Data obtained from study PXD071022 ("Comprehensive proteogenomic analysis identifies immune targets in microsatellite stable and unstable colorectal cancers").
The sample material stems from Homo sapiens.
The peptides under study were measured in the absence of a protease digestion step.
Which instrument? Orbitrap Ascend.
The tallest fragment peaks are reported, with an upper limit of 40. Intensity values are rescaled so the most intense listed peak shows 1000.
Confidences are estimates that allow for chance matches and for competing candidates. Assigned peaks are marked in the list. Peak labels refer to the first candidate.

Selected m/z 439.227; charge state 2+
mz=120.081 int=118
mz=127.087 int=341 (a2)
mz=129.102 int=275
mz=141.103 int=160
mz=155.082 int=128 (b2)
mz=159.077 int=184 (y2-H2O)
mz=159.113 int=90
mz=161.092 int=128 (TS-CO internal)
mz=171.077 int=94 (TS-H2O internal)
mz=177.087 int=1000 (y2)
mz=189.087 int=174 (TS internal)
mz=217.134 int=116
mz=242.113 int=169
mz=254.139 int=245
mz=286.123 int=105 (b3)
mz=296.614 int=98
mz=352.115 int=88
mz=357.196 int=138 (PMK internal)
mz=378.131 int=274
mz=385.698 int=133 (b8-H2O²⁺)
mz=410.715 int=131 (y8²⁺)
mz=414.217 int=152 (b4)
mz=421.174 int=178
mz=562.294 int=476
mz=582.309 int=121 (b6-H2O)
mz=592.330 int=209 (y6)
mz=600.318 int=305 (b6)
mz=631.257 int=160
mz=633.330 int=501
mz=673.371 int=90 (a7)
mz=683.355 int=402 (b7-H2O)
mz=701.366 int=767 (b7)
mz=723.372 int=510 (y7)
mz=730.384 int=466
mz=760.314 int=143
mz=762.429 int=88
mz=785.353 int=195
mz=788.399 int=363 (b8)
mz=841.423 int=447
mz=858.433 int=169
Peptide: GPMKSVTSA (prob. 99%)
Modifications: none
Formula: C36H64N10O13S
Explained intensity: 55%
Cleavages seen: 7 of 8
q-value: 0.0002
From protein: Serine/threonine-protein phosphatase 2B catalytic subunit gamma isoform (PPP3CC, P48454)
Protein positions: 488-496
Precursor neutral mass: 876.439 Da
Residues the ladder does not order: S5-V6